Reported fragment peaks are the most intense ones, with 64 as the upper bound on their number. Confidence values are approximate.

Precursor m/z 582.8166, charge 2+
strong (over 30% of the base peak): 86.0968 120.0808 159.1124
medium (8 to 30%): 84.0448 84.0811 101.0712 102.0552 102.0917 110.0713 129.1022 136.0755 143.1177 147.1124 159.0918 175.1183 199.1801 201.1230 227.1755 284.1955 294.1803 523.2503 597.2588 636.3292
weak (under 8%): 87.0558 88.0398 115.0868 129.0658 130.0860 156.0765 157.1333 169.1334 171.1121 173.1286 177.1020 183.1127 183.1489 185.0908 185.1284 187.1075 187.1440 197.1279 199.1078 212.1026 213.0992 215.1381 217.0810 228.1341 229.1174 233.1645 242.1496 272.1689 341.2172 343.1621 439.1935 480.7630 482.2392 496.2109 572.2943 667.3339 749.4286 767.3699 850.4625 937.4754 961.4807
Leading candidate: SVQTLINDFK, 0.99
Molecular formula: C52H85N13O17; Calculated monoisotopic mass: 1163.6186 Da; Share of listed intensity explained: 61%; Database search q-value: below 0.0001; Precursor neutral mass: 1163.619 Da; Order taken from the database: S1-V2, T4-L5, N7-D8
Fragment assignments: 84.0448 (Imm-Q-NH3), 84.0811 (Imm-K-NH3), 86.0968 (Imm-L/I), 87.0558 (Imm-N), 88.0398 (Imm-D), 101.0712 (Imm-Q), 120.0808 (Imm-F), 129.1022 (y1-H2O), 130.0860 (y1-NH3), 147.1124 (y1), 159.1124 (a2), 187.1075 (b2), 187.1440 (int(TL-CO)), 197.1279 (int(TL-H2O)), 199.1801 (int(LI-CO)), 215.1381 (int(TL)), 227.1755 (int(LI)), 228.1341 (int(VQ)), 294.1803 (y2), 341.2172 (int(LIN)), 343.1621 (int(IND)), 480.7630 (y8-H2O²⁺), 523.2503 (y4), 636.3292 (y5), 850.4625 (y7)

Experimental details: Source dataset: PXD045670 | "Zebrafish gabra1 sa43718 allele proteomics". The sample was taken from Danio rerio. Proteomics of whole brain homogenates from zebrafish larvae carrying the gabra1 sa43718 nonsense allele compared with wildtype siblings. Pools of nine brains per genotype with two biological replicates were analysed to find proteins with abnormal expression after loss of gabra1 function. Recorded for this sample: material: whole brain homogenate. The proteins underwent trypsin digestion. These spectra were measured on Q Exactive.